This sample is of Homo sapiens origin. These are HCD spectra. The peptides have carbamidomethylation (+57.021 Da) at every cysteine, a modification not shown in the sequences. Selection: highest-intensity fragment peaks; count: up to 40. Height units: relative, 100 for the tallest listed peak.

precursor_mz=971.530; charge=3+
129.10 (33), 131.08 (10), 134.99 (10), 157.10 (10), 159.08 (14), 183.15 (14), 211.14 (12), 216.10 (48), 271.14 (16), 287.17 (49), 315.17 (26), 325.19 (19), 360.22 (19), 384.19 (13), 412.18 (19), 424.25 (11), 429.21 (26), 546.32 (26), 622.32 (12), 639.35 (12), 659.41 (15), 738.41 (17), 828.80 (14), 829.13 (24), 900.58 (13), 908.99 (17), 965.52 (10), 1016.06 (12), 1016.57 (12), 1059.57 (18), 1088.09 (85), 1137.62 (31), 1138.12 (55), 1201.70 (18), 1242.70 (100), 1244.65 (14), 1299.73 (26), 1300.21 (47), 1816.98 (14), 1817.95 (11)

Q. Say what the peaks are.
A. 360.22 is y3 +NVK | 546.32 is y5 +SV | 659.41 is y6 +L | 900.58 is y8 +KI | 1201.70 is y10 +WD | 1816.98 is y16 | 908.99 is y16²⁺ | 1016.06 is y18²⁺ +TL | 1059.57 is y19²⁺ +S | 1088.09 is y20²⁺ +G | 1137.62 is y21²⁺ +V | 1242.70 is y23²⁺ +PL | 159.08 is b2 +SA | 216.10 is b3 +G | 315.17 is b4 +V | 429.21 is b5 +N | 639.35 is b7 +PL | 738.41 is b8 +V | 129.10 is y1-H2O | 412.18 is b5-NH3 | 622.32 is b7-NH3 | 131.08 is a2 | 287.17 is a4 | 157.10 is int. GV | 183.15 is int. PL-CO | 211.14 is int. PL | 271.14 is int. GVN | 325.19 is int. NPL | 424.25 is int. VNPL | 1138.12 is y21²⁺ iso1

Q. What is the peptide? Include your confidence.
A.
* SAGVNPLVGSTLGTSEQIWDKILSVNVK [99%]

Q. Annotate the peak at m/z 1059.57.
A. m/z 1059.57 is labelled y19²⁺, which refers to the last 19 residues (STLGTSEQIWDKILSVNVK), charge 2+.

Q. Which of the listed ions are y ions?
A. y3, y5, y6, y8, y10, y16, y18, y19, y20, y21 and y23.

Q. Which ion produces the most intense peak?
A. The peak at m/z 1242.70 comes from y23²⁺, that is, the last 23 residues (PLVGSTLGTSEQIWDKILSVNVK), charge 2+.